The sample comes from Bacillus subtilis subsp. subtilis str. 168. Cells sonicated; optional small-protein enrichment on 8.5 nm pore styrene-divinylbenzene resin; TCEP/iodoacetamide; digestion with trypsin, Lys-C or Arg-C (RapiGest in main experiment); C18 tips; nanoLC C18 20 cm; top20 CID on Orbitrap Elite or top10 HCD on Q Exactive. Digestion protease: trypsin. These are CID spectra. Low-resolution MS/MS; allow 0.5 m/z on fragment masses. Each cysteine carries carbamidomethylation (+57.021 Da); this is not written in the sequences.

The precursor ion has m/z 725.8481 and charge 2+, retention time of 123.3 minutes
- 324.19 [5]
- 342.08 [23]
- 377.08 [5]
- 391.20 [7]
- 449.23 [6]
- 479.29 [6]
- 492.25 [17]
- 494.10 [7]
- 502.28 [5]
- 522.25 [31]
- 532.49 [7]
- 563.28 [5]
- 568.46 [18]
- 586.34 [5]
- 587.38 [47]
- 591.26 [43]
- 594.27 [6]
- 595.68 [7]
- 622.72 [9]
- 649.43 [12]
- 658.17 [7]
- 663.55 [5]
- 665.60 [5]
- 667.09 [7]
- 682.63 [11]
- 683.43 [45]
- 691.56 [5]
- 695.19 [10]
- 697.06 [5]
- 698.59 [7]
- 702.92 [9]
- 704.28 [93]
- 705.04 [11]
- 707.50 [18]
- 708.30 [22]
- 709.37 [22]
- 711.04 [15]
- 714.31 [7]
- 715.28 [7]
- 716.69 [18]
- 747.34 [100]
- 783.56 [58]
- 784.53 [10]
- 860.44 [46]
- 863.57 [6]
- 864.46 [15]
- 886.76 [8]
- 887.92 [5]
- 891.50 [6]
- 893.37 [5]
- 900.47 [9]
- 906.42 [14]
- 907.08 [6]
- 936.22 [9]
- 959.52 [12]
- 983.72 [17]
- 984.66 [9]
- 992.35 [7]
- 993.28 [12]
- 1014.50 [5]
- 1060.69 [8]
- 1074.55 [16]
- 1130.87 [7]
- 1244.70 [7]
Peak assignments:
391.20	y3 +DEK
587.38	y5 +PV
747.34	y6 +C
860.44	y7 +L
959.52	y8 +V
1074.55	y9 +D
594.27	y10^2+ +L
1244.70	y11 +G
377.08	b3 +[+43.0058]-YGL
492.25	b4 +D
591.26	b5 +V
704.28	b6 +L
864.46	b7 +C
1060.69	b9 +PV
563.28	a5
716.69	prec-18^2+
Plausible peptides:
- [+43.0058]-YGLDVLCPVDEK (confidence 90%)
PTMs: carbamylation on the N-terminus
Elemental formula: C63H99N15O22S
Theoretical neutral mass: 1449.6810 Da
Precursor mass error: +0.5 ppm
Matched intensity: 44%
Organism: Bacillus subtilis
Observed mass: 1449.682 Da